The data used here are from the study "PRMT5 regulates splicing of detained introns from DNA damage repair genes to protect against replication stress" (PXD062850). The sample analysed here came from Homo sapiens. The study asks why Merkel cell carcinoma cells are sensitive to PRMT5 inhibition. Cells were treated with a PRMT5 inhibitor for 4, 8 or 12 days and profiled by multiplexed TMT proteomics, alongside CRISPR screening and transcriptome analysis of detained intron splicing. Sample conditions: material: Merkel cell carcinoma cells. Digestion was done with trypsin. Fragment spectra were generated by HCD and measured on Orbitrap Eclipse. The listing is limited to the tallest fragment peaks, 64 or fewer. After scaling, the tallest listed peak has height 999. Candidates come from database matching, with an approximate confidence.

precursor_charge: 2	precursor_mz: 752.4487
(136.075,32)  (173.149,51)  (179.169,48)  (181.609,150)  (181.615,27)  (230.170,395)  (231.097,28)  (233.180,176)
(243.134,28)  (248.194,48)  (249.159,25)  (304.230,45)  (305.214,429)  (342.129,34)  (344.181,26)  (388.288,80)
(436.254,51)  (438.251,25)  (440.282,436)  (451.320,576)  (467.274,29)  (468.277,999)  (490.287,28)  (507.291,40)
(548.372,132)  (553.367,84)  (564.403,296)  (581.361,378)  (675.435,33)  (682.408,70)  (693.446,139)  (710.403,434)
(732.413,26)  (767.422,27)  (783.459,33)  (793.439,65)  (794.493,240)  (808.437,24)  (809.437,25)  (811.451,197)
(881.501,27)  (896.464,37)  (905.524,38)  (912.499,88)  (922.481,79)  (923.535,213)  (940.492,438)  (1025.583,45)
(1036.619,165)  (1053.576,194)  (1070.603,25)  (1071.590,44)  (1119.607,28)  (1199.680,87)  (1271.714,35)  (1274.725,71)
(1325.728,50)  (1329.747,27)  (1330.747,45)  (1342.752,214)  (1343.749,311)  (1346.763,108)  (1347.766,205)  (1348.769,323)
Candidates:
- [+304.2071]-YIETELK[+304.2071]: confident, 99%
Chemical formula: C57[13C]14H116N10[15N]4O20
Mass error: -0.9 ppm
Share of listed intensity explained: 65%
Bond coverage: 6 of 6
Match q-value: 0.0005
From protein: Splicing factor C9orf78 (C9orf78, Q9NZ63)
Location: 118-124
Precursor neutral mass: 1502.883 Da
Order not fixed by the main ion series: none
Identified fragments:
  451.320 y1
  564.403 y2
  693.446 y3
  794.493 y4
  923.535 y5
  1036.619 y6
  468.277 b1
  581.361 b2
  710.403 b3
  811.451 b4
  940.492 b5
  1053.576 b6
  675.435 y3-H2O
  905.524 y5-H2O
  793.439 b4-H2O
  922.481 b5-H2O
  440.282 a1
  553.367 a2
  682.408 a3
  783.459 a4
  912.499 a5
  1025.583 a6
  231.097 internal-ET
  243.134 internal-IE
  344.181 internal-IET
  136.075 imm. Y
  305.214 cleaved tag